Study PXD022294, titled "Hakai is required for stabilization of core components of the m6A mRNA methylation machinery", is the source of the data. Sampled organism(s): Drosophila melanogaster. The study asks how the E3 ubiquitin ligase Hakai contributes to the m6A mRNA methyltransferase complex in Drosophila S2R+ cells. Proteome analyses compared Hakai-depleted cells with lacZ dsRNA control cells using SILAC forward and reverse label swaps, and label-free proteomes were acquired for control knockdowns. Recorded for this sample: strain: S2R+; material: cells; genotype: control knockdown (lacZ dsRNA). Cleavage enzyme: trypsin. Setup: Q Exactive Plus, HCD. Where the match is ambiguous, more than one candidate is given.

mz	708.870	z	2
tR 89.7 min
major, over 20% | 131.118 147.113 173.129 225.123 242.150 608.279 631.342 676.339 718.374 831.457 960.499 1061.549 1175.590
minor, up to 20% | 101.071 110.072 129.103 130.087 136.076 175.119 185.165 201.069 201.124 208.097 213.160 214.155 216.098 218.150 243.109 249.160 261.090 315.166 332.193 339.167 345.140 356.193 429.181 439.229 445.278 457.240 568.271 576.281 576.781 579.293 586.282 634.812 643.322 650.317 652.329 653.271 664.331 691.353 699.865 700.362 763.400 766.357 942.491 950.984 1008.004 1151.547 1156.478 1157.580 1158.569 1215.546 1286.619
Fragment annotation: 101.07: immonium Q | 129.10: y1-H2O | 130.09: y1-NH3 | 147.11: y1 | 201.12: y2-NH3 | 214.16: a2 | 216.10: int(NT) | 218.15: y2 | 225.12: b2-NH3 | 242.15: b2 | 243.11: int(QN) | 315.17: y3-NH3 | 332.19: y3 | 339.17: b3-NH3 | 345.14: int(NTE) | 356.19: b3 | 439.23: b4-H2O | 445.28: y4 | 457.24: b4 | 568.27: b5-H2O | 579.29: y11-H2O^2 | 586.28: b5 | 631.34: y6 | 643.32: y12-H2O^2 | 652.33: y12^2 | 699.87: precursor-H2O^2 | 700.36: precursor-NH3^2 | 718.37: y7 | 831.46: y8 | 942.49: y9-H2O | 960.50: y9 | 1061.55: y10 | 1157.58: y11-H2O | 1158.57: y11-NH3 | 1175.59: y11 | 1286.62: y12-NH3
Likeliest peptide: LQNTELSGELNAK
Certainty: confident
Mods: none | Chemical formula: C59H101N17O23 | Theoretical neutral mass: 1415.7256 Da | Explained intensity: 69% | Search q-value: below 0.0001 | Protein match: Girdin, isoform A (Girdin, Q9VZT7) | Protein's organism: Drosophila melanogaster | Measured neutral mass: 1415.725 Da | Residues the ladder does not order: G8-E9